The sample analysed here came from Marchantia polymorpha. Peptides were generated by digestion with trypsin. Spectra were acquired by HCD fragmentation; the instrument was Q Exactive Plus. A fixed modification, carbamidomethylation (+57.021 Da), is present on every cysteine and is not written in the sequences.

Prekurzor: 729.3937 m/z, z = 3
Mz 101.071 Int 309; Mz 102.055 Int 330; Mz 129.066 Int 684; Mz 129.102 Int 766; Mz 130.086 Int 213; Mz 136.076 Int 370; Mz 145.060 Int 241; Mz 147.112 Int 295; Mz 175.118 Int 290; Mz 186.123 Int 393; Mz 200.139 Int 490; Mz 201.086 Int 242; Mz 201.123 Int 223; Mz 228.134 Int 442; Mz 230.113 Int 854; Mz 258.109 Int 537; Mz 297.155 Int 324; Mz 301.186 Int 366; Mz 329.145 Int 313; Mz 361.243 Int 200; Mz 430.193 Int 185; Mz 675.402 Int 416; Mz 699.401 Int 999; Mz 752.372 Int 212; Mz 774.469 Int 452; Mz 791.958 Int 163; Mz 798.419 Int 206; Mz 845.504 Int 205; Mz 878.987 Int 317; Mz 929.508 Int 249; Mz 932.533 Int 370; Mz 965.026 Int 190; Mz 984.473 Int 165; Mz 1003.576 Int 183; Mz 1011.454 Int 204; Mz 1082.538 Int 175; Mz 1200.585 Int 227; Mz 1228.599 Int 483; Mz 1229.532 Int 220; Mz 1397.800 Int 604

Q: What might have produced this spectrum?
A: GAEATSSGKPPVTASAVSNITIK 99%

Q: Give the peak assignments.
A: y1 at 147.112, y3 at 361.243, y6 at 675.402, y7 at 774.469, y8 at 845.504, y9 at 932.533, y10 at 1003.576, y14 at 1397.800, y14^2+ at 699.401, y16^2+ at 791.958, y18^2+ at 878.987, y19^2+ at 929.508, y20^2+ at 965.026, b2 at 129.066, b3 at 258.109, b4 at 329.145, b5 at 430.193, b12 at 1082.538, y1-H2O at 129.102, y1-NH3 at 130.086, a2 at 101.071, a3 at 230.113, internal SG at 145.060, internal GK at 186.123, internal NI-CO at 200.139, internal AE at 201.086, internal VT at 201.123, internal NI at 228.134, imm. E at 102.055